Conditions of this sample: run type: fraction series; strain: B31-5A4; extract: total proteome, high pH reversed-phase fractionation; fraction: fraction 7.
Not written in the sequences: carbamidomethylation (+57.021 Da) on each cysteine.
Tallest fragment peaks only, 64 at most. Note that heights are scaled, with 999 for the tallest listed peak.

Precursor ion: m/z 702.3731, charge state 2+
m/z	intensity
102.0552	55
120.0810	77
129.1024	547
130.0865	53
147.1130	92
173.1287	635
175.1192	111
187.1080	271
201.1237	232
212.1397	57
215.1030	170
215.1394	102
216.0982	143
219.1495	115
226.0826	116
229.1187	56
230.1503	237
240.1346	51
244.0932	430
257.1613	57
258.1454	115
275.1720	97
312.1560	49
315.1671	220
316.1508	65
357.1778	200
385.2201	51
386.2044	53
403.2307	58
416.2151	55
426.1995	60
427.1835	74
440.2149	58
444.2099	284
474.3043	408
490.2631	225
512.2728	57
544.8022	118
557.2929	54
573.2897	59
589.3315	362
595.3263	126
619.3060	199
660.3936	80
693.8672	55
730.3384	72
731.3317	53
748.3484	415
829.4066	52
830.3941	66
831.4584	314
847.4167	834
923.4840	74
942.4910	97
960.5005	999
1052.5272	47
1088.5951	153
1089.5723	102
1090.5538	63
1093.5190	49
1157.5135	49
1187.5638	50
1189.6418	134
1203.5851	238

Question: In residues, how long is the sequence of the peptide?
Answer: 12 residues.

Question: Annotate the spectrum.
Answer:
immonium E	102.0552
y1	175.1192
a2	187.1080
b2	215.1030
b3	316.1508
y4	474.3043
y9++	544.8022
b5	573.2897
y5	589.3315
y10++	595.3263
precursor-NH3++	693.8672
y7	831.4584
y8-H2O	942.4910
y8	960.5005
y9	1088.5951
y10	1189.6418

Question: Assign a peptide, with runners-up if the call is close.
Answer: DVTKEEIN[Deamidated]SVLR (confidence 0.99)

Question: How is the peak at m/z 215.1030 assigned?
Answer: Peak m/z 215.1030 -> b2: the first 2 residues (DV), charge 1+.

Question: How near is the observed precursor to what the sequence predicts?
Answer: Calc. m/z 702.3725, error +0.9 ppm.